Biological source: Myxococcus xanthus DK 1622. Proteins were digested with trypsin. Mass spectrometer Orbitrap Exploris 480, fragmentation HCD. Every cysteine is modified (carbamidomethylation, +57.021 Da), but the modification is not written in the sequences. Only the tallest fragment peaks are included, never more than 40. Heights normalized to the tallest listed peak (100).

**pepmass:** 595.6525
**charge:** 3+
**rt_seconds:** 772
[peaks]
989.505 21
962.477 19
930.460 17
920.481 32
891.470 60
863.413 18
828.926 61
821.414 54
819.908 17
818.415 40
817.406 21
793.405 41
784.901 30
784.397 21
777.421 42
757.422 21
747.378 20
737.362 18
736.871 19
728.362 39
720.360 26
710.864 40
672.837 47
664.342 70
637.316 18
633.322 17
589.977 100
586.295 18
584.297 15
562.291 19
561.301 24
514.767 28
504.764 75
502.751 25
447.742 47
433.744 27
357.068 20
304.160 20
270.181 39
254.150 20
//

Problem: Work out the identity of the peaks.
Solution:
304.16 → y5²⁺
664.34 → y6
777.42 → y7
891.47 → y8
514.77 → y9²⁺
637.32 → y12²⁺
672.84 → y13²⁺
736.87 → y14²⁺
793.41 → y15²⁺
828.93 → y16²⁺
757.42 → b8
447.74 → b9²⁺
504.76 → b10²⁺
561.30 → b11²⁺
710.86 → b14²⁺
784.40 → b15²⁺
819.91 → b16²⁺
728.36 → y14-NH3²⁺
784.90 → y15-NH3²⁺
589.98 → precursor-NH3³⁺

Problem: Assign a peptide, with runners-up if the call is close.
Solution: KALQAGTSHNLGQNFAK
Reliability: 0.99

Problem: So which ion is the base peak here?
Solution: m/z: 589.977 | Ion: precursor-NH3³⁺ | Description: the whole peptide after loss of ammonia

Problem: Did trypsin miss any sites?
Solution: Missed cleavages: 1; C-terminal to K1.